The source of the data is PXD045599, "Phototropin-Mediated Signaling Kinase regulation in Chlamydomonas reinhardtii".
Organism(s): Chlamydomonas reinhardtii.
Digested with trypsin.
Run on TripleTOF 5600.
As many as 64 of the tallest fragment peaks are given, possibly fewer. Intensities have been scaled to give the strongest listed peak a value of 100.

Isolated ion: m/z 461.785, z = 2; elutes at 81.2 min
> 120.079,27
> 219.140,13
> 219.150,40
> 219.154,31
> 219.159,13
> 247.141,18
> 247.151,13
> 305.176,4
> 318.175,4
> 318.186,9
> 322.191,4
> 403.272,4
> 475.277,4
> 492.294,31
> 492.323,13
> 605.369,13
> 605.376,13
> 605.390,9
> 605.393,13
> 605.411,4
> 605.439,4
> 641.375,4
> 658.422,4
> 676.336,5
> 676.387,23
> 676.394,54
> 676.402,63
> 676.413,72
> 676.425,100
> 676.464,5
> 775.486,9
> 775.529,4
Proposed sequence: FVAIGLFR (confidence 99%)
Elemental formula: C46H71N11O9
Share of listed intensity explained: 35%
Bond coverage: 5 of 7
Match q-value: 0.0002
Peak labels: 120.079 is F immonium | 219.150 is a2 | 247.141 is b2 | 318.186 is b3 | 322.191 is y2 | 492.294 is y4 | 605.376 is y5 | 676.413 is y6 | 775.486 is y7